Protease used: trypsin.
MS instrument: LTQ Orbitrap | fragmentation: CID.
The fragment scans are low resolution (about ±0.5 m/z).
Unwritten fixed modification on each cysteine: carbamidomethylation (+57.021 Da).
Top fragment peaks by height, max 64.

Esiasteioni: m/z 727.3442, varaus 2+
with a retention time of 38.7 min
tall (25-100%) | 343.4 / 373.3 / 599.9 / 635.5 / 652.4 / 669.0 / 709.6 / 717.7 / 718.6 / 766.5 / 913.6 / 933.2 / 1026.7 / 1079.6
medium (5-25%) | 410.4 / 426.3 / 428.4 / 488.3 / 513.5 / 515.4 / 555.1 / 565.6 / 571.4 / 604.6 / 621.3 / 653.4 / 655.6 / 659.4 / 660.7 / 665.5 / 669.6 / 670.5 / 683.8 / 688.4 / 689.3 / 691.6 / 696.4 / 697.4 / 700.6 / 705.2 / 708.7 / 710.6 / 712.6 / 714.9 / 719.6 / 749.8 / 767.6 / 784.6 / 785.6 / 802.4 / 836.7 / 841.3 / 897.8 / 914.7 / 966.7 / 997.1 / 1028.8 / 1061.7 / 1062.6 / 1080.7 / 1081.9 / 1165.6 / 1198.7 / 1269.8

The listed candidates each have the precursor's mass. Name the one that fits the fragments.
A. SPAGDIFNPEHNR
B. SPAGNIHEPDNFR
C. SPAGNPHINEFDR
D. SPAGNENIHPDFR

SPAGDIFNPEHNR, listed as A.

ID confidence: secure
Annotated peaks:
426.3: y3
652.4: y5
766.5: y6
913.6: y7
1026.7: y8
571.4: y9 2+
1198.7: y10
599.9: y10 2+
1269.8: y11
635.5: y11 2+
428.4: b5
688.4: b7
802.4: b8
1165.6: b11
410.4: b5-H2O
785.6: b8-NH3
718.6: precursor-H2O 2+
653.4: y5 M+1
689.3: b7 M+1
767.6: y6 M+1
914.7: y7 M+1